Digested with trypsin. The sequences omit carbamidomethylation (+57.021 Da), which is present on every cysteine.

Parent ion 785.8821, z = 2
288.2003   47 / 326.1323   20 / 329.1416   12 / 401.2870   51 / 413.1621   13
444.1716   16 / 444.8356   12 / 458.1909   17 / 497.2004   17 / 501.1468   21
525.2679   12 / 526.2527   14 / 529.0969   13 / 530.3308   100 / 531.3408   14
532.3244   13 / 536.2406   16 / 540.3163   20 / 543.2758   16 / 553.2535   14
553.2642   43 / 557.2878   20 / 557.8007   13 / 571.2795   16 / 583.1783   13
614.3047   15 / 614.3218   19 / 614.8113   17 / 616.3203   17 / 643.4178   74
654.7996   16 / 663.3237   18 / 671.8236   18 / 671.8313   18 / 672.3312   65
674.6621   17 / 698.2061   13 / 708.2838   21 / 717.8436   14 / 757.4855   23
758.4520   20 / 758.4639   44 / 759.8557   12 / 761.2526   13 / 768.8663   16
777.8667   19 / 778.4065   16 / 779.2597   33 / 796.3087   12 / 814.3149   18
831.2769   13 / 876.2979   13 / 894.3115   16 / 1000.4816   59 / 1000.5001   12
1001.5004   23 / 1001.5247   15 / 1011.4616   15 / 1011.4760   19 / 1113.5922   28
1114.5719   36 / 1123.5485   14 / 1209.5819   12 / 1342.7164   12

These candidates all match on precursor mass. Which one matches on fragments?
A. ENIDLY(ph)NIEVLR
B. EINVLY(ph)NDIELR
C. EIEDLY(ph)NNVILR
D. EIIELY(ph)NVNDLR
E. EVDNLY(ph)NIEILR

Option E.

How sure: 0.99
Peaks accounted for: y2 = 288.20 | b3-H2O = 326.13 | y3 = 401.29 | b4 = 458.19 | y4 = 530.33 | a5 = 543.28 | b5-H2O = 553.26 | y8++ = 557.29 | b5 = 571.28 | y9++ = 614.30 | y9++ isotope = 614.81 | y5 = 643.42 | y10-NH3++ = 663.32 | y10++ = 671.82 | b6 = 814.31 | y7 = 1000.48 | y8 = 1113.59 | y9-H2O = 1209.58